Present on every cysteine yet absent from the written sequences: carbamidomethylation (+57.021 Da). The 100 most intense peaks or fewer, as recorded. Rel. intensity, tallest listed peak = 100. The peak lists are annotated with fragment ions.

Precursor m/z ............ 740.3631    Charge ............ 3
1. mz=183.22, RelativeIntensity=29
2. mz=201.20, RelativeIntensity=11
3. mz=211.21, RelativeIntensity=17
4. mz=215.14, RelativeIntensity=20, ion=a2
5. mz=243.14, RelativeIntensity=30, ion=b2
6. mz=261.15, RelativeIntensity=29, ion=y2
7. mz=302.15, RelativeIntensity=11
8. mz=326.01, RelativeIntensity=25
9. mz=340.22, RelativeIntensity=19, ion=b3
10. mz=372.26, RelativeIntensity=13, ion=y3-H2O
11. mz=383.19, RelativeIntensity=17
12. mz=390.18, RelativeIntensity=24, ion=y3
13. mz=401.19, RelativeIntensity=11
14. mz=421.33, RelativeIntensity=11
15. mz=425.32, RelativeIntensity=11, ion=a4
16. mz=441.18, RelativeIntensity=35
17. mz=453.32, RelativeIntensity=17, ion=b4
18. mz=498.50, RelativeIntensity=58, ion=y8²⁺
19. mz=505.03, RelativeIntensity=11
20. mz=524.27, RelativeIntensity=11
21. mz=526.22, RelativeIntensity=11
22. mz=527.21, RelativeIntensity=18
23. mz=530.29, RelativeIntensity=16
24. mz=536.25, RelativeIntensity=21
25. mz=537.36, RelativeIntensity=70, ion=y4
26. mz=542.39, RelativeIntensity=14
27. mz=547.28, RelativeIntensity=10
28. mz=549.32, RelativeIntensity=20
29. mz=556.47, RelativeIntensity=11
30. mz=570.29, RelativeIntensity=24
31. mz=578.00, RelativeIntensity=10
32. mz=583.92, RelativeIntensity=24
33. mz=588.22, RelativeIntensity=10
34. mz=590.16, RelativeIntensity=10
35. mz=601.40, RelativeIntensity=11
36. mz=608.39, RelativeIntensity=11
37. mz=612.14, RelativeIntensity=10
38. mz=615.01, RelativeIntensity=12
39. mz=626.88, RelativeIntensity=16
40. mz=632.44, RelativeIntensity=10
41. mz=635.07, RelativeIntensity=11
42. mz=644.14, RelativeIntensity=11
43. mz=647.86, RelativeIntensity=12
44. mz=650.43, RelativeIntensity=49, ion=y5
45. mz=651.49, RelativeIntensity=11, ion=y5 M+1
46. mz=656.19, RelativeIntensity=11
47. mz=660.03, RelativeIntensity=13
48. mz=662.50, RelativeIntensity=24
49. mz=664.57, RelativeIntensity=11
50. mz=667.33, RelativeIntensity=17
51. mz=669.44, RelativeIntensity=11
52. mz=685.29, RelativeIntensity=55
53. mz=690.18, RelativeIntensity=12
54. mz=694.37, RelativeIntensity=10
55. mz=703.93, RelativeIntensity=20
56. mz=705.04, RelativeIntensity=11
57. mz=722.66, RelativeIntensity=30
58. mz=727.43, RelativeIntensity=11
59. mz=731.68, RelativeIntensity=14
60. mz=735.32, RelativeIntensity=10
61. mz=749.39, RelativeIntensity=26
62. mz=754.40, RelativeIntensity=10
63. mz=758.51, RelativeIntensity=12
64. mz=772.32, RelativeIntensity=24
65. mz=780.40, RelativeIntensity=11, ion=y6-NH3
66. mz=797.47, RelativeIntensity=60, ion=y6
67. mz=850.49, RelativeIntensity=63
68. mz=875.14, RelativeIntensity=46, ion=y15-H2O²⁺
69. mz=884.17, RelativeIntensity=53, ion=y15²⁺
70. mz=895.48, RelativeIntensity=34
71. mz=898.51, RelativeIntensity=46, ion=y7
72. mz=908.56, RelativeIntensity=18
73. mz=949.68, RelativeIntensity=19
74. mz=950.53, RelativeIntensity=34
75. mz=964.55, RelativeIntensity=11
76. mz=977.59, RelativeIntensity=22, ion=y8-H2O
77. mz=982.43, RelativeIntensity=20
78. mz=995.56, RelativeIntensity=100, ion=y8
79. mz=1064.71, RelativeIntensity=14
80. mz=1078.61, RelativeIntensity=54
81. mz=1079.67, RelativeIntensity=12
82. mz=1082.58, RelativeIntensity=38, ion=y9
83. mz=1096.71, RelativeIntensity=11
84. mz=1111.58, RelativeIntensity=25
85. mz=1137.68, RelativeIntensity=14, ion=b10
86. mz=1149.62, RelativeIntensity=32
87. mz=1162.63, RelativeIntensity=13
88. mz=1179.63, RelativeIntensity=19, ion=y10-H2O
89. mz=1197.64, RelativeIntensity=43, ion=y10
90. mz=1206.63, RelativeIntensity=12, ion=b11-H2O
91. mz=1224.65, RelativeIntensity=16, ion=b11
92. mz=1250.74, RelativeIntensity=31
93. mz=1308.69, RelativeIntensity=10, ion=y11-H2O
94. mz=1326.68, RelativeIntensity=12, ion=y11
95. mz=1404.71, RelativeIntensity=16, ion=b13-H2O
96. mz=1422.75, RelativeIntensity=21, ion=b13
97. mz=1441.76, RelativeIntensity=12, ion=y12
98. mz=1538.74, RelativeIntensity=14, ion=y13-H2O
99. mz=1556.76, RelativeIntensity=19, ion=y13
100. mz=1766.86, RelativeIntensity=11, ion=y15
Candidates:
1) LEPLPLDDEDSPTFLFENK | very strong
Mods: none
Calculated mass: 2218.0681 Da
Mass error: -0.3 ppm
Share of listed intensity explained: 44%
Cleavages seen: 15 of 18
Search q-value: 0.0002
Measured neutral mass: 2218.067 Da

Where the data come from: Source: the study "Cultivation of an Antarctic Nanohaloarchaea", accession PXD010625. The sample: run type: fraction series; organism: Candidatus Nanohaloarchaeum antarcticus with Halorubrum lacusprofundi (enrichment co-culture); material: cells (whole cell protein extract); extract: SDS-PAGE gel slice, in-gel trypsin digest; fraction: gel slice 95-175 kDa. Enzyme: trypsin. Measurements were performed with Orbitrap Fusion Lumos as the instrument. Expect fragment mass errors of up to 0.5 m/z.